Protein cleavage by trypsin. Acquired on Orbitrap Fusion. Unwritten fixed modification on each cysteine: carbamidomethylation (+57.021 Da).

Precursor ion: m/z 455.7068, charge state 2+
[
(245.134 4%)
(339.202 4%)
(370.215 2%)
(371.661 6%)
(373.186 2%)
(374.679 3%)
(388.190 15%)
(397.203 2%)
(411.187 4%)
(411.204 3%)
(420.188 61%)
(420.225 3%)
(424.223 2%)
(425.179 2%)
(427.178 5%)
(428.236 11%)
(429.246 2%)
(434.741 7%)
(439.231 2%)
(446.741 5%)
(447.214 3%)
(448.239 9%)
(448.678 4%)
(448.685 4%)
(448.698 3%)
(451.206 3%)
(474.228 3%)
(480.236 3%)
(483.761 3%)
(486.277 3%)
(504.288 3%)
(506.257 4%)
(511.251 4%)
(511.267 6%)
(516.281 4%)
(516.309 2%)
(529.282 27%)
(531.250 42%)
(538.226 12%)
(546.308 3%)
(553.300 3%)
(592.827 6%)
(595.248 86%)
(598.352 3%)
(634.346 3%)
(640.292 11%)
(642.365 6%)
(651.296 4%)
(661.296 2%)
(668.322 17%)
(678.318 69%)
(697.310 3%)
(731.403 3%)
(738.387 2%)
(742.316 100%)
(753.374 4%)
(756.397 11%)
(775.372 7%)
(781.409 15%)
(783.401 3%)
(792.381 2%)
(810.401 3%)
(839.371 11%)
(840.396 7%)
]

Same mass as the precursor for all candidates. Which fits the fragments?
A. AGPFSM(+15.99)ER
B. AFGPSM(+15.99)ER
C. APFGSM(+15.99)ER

Candidate C: APFGSM(+15.99)ER. Per candidate, the matched b and y ions number 5 for A, 5 for B and 7 for C.

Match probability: 99%
Fragment matches: 742.316: y6; 595.248: y5; 678.318: y6-CH4SO; 420.188: y7++; 531.250: y5-CH4SO; 388.190: y7-CH4SO++; 538.226: y4; 839.371: y7; 775.372: y7-CH4SO; 371.661: y6++; 474.228: y4-CH4SO; 373.186: b4